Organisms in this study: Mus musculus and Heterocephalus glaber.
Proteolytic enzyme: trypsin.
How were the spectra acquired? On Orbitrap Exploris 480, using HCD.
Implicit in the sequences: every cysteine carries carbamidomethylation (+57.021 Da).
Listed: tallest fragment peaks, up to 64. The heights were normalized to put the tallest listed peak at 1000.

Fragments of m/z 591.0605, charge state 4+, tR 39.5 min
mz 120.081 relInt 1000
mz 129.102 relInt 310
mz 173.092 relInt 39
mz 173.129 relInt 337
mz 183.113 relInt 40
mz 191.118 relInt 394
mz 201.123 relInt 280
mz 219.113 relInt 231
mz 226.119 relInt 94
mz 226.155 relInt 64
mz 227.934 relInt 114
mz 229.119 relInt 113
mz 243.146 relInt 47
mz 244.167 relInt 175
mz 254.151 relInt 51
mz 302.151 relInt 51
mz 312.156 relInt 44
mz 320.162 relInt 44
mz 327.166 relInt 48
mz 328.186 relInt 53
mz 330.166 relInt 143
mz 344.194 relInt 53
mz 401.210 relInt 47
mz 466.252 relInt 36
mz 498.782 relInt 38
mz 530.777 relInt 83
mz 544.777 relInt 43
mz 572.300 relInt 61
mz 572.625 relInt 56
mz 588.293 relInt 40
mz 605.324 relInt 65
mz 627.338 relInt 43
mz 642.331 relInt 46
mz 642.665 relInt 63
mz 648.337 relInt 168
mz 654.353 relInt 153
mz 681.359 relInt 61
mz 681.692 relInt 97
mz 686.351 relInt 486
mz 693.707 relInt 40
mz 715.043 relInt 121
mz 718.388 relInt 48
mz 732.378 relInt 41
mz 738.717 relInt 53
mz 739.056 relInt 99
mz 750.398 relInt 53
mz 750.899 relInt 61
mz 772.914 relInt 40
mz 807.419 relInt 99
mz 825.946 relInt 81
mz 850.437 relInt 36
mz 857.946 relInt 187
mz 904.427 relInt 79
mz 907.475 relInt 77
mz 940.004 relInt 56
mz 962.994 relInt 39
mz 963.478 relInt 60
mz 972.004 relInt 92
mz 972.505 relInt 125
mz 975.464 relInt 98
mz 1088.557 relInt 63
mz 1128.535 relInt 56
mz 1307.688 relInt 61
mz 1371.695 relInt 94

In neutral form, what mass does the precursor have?
That works out to 2360.213 Da: (m/z − 1.00728) × 4.

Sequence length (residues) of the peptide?
It has 21 residues.

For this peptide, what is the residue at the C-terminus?
The residue is lysine (K).

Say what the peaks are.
{"244.167": "y2 +PK", "466.252": "y8++", "530.777": "y9++ +E", "588.293": "y10++ +D", "1371.695": "y12 +PV", "686.351": "y12++", "750.398": "y13++ +K", "807.419": "y14++ +N", "857.946": "y15++ +T", "572.300": "y15+++", "907.475": "y16++ +V", "605.324": "y16+++", "972.004": "y17++ +E", "648.337": "y17+++", "681.359": "y18+++ +V", "715.043": "y19+++ +T", "738.717": "y20+++ +A", "219.113": "b2 +FA", "320.162": "b3 +T", "129.102": "y1-H2O", "226.155": "y2-H2O", "498.782": "y9-CH4SO++", "654.353": "y12-CH4SO++", "825.946": "y15-CH4SO++", "940.004": "y17-CH4SO++", "962.994": "y17-H2O++", "963.478": "y17-NH3++", "302.151": "b3-H2O", "972.505": "b9-H2O", "642.331": "b12-H2O++", "191.118": "a2", "173.092": "internal-AT", "173.129": "internal-TV-CO", "183.113": "internal-TV-H2O", "201.123": "internal-TV", "229.119": "internal-VE", "243.146": "internal-NK", "312.156": "internal-PVD", "328.186": "internal-VEV", "330.166": "internal-TVE", "344.194": "internal-TNK", "120.081": "imm. F", "681.692": "y18+++ iso1", "739.056": "y20+++ iso1", "750.899": "y13++ iso1"}

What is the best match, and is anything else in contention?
{"FATVEVTNKPVDEALREAM[+15.9949]PK": 0.99}
Likely interfering peptide: MKVVEVLAGDGHLYSR/3 at m/z 591.98, with y6 732.378, y8 904.427, y9 975.464, y10 1088.557